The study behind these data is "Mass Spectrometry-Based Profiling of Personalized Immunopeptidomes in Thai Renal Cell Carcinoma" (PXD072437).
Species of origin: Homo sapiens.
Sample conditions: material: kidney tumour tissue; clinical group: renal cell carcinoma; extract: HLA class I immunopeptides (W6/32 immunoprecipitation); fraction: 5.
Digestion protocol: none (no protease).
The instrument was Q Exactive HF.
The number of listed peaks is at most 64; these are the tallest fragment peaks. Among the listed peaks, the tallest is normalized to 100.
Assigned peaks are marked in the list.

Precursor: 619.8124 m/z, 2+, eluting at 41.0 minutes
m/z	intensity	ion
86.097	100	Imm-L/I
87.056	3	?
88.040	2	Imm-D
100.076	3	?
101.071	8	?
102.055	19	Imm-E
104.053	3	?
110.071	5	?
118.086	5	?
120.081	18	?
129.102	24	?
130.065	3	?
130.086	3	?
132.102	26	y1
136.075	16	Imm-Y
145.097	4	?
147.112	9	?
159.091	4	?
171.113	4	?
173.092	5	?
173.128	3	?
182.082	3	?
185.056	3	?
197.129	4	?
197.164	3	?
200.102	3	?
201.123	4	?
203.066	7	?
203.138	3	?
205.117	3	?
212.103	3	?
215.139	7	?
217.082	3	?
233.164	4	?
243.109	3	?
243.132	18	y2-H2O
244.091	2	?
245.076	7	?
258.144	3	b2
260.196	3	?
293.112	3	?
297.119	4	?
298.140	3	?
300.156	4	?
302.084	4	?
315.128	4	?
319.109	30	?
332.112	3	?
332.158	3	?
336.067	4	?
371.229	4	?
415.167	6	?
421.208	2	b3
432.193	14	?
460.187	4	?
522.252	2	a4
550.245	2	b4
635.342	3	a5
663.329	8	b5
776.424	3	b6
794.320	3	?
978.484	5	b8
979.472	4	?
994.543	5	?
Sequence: KEYELLSDEL, 99%
Mods: none | Error: +2.0 ppm | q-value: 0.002 | Protein: Kinesin-1 heavy chain (KIF5B, P33176) | Location: 514-523 | Residues whose order the peaks leave open: K1-E2, S7-D8